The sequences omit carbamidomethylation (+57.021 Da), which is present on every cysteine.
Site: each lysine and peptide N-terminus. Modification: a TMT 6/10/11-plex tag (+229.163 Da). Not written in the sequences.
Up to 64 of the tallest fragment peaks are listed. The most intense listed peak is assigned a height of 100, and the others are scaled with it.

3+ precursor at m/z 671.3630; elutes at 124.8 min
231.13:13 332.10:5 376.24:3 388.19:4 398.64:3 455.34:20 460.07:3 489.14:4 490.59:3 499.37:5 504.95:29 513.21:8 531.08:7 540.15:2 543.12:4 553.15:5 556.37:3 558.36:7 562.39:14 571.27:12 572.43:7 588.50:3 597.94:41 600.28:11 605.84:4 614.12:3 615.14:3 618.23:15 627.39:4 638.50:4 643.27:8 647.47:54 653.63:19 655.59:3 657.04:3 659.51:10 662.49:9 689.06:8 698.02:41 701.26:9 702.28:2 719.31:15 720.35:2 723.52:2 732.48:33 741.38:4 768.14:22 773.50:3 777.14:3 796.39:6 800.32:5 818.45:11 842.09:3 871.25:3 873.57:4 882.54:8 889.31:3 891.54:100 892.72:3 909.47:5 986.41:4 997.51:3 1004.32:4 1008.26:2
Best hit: EVLPQLVDAVTSAQTPD
Match probability: 99%
Mods: only the fixed ones
Formula: C85[13C]4H147N20[15N]O31
Monoisotopic mass: 2011.0676 Da
Error: -0.2 ppm
Explained intensity: 75%
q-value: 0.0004
From protein: Microsomal triglyceride transfer protein large subunit (Mttp, O08601)
Location: 354-370
Species: Mus musculus
Measured neutral mass: 2011.067 Da
Order not fixed by the main ion series: E1-L3, P4-Q5, P16-D17
Annotated peaks:
231.13	y2 +PD
332.10	y3 +T
460.07	y4 +Q
531.08	y5 +A
618.23	y6 +S
719.31	y7 +T
818.45	y8 +V
889.31	y9 +A
1004.32	y10 +D
571.27	b3 +EVL
796.39	b5 +PQ
909.47	b6 +L
455.34	b6^2
504.95	b7^2 +V
562.39	b8^2 +D
597.94	b9^2 +A
647.47	b10^2 +V
698.02	b11^2 +T
891.54	b15^2
513.21	y5-H2O
600.28	y6-H2O
701.26	y7-H2O
689.06	b11-H2O^2
732.48	b12-H2O^2
768.14	b13-H2O^2
882.54	b15-H2O^2
720.35	y7 M+1

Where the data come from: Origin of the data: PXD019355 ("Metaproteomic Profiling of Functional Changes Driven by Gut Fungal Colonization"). Species: Mus musculus. Recorded for this sample: material: jejunal tissue. Enzyme: trypsin. Instrument = Orbitrap Fusion Lumos; fragmentation = CID. The fragment scans are low resolution (about ±0.5 m/z).